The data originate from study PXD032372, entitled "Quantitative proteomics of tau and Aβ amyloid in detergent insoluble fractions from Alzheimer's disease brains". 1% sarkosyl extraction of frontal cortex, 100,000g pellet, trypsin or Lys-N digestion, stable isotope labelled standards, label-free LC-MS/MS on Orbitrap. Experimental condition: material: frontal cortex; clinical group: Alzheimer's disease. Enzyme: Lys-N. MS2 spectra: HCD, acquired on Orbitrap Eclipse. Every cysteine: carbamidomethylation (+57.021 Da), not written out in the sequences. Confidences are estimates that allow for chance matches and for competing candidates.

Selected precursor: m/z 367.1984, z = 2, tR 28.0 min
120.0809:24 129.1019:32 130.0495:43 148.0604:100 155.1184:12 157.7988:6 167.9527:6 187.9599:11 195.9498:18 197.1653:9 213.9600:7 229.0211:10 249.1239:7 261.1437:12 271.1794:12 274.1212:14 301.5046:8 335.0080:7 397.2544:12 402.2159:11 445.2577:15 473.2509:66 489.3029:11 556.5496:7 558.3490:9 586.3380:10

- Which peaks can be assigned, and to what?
  y1+ +E (148.0604), y2+ +L (261.1437), b3+ +KAA (271.1794), b4+ +M (402.2159), b5+ +A (473.2509), b6+ +L (586.3380), y1-H2O+ (130.0495), a5+ (445.2577), int AAM (274.1212)

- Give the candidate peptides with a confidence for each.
  KAAMALE - 98%

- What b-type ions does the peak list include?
  b3, b4, b5 and b6.

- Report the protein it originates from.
  Ferritin light chain (FTL, P02792), residues 98 to 104.